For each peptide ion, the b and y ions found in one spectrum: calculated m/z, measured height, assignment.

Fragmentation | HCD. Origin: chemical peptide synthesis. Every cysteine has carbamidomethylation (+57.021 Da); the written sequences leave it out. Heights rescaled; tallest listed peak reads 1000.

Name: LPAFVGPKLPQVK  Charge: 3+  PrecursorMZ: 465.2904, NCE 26
147.113 | 40 y(1)+ / 211.144 | 58 b(2)+ / 246.181 | 21 y(2)+ / 282.181 | 7 b(3)+ / 292.692 | 5 y(5)++
405.266 | 10 y(7)++ / 405.747 | 10 b(8)++ / 429.250 | 6 b(4)+ / 433.777 | 23 y(8)++ / 462.289 | 8 b(9)++
471.293 | 60 y(4)+ / 483.311 | 31 y(9)++ / 556.845 | 91 y(10)++ / 574.845 | 16 b(11)++ / 584.377 | 11 y(5)+
592.364 | 428 y(11)++ / 624.379 | 5 b(12)++ / 640.890 | 1000 y(12)++ / 809.524 | 17 y(7)+ / 866.546 | 33 y(8)+
965.614 | 10 y(9)+

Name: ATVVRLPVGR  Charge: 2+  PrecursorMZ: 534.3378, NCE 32
173.092 | 455 b(2)+ / 175.119 | 1000 y(1)+ / 232.140 | 142 y(2)+ / 272.160 | 180 b(3)+ / 371.229 | 77 b(4)+
398.761 | 148 y(7)++ / 428.262 | 966 y(4)+ / 448.295 | 241 y(8)++ / 498.819 | 48 y(9)++ / 527.330 | 513 b(5)+
541.346 | 848 y(5)+ / 640.414 | 374 b(6)+ / 697.447 | 63 y(6)+ / 836.535 | 285 b(8)+ / 893.557 | 639 b(9)+

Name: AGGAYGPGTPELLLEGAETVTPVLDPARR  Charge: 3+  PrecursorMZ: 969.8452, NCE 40
129.066 | 86 b(2)+ / 175.119 | 419 y(1)+ / 186.087 | 429 b(3)+ / 250.159 | 165 y(4)++ / 257.124 | 172 b(4)+
331.220 | 7 y(2)+ / 420.188 | 20 b(5)+ / 462.275 | 31 y(8)++ / 477.209 | 16 b(6)+ / 499.310 | 1000 y(4)+
512.799 | 11 y(9)++ / 612.857 | 17 y(11)++ / 614.337 | 20 y(5)+ / 677.378 | 10 y(12)++ / 712.896 | 10 y(13)++
727.421 | 7 y(6)+ / 741.407 | 57 y(14)++ / 805.928 | 25 y(15)++ / 862.471 | 35 y(16)++ / 919.013 | 26 y(17)++
923.542 | 31 y(8)+ / 975.555 | 30 y(18)++ / 1024.590 | 19 y(9)+ / 1040.076 | 10 y(19)++ / 1088.602 | 109 y(20)++
1167.637 | 18 y(22)++ / 1216.163 | 47 y(23)++ / 1224.706 | 16 y(11)+ / 1244.674 | 45 y(24)++ / 1326.206 | 18 y(25)++
1481.807 | 19 y(14)+ / 1610.850 | 9 y(15)+

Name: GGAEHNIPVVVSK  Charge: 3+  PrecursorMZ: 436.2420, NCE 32
115.050 | 127 b(2)+ / 147.113 | 223 y(1)+ / 186.087 | 34 b(3)+ / 216.644 | 15 y(4)++ / 234.145 | 988 y(2)+
283.620 | 22 b(6)++ / 314.705 | 523 y(6)++ / 333.213 | 620 y(3)+ / 340.162 | 34 b(7)++ / 388.688 | 170 b(8)++
432.282 | 828 y(4)+ / 452.189 | 313 b(5)+ / 496.798 | 85 y(9)++ / 531.350 | 414 y(5)+ / 561.319 | 20 y(10)++
566.232 | 866 b(6)+ / 596.838 | 46 y(11)++ / 628.403 | 1000 y(6)+ / 679.316 | 588 b(7)+ / 741.487 | 15 y(7)+
776.369 | 16 b(8)+ / 855.530 | 60 y(8)+ / 875.437 | 68 b(9)+

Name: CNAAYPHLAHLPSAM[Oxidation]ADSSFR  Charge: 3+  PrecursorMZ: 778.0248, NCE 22
175.119 | 30 y(1)+ / 275.081 | 177 b(2)+ / 346.118 | 203 b(3)+ / 409.219 | 37 y(3)+ / 417.155 | 234 b(4)+
496.251 | 64 y(4)+ / 542.740 | 534 y(10)++ / 568.259 | 247 b(10)++ / 580.218 | 183 b(5)+ / 599.282 | 144 y(11)++
624.801 | 609 b(11)++ / 673.327 | 53 b(12)++ / 703.330 | 68 y(13)++ / 759.872 | 54 y(14)++ / 876.928 | 1000 y(16)++
918.911 | 71 b(17)++ / 958.460 | 474 y(17)++ / 993.978 | 425 y(18)++ / 1029.497 | 279 y(19)++ / 1084.473 | 416 y(10)+
1248.594 | 129 b(11)+

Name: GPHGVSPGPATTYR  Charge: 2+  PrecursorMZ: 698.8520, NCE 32
155.081 | 69 b(2)+ / 175.119 | 31 y(1)+ / 292.140 | 317 b(3)+ / 349.162 | 231 b(4)+ / 448.230 | 314 b(5)+
535.262 | 243 b(6)+ / 621.815 | 775 y(12)++ / 670.341 | 29 y(13)++ / 708.367 | 58 y(6)+ / 765.389 | 85 y(7)+
862.442 | 832 y(8)+ / 949.474 | 1000 y(9)+ / 1048.542 | 304 y(10)+ / 1105.564 | 959 y(11)+ / 1242.623 | 259 y(12)+